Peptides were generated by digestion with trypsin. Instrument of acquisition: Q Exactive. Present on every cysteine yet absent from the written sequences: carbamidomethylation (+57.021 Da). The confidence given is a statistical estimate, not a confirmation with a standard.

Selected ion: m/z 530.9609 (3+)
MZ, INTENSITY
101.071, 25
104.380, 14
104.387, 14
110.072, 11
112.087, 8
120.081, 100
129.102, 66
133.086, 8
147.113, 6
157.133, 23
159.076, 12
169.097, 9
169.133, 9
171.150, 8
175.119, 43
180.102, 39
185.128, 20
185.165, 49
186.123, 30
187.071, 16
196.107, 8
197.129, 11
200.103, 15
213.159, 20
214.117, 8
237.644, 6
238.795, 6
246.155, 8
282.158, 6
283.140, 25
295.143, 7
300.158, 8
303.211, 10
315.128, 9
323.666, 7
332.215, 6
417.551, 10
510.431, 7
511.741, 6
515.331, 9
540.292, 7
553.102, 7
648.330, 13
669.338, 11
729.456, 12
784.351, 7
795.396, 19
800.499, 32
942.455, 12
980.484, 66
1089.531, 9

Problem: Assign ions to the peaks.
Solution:
  175.119 y1 +R
  246.155 y2 +A
  540.292 y4 +FF
  669.338 y5 +E
  784.351 y6 +D
  980.484 y8 +PV
  213.159 b2 +IV
  185.165 a2
  112.087 Imm-R-NH3
  120.081 Imm-F

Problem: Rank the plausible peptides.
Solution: IVVNGKPVDEFFAR
Est. probability: 99%
Further peaks fit a co-eluting peptide: LADAQFFFETDRK, charge 3, m/z 529.93; its peaks: y1 147.113, b2 185.128, b3 300.158, y2 303.211, y5 648.330, y6 795.396, y8 1089.531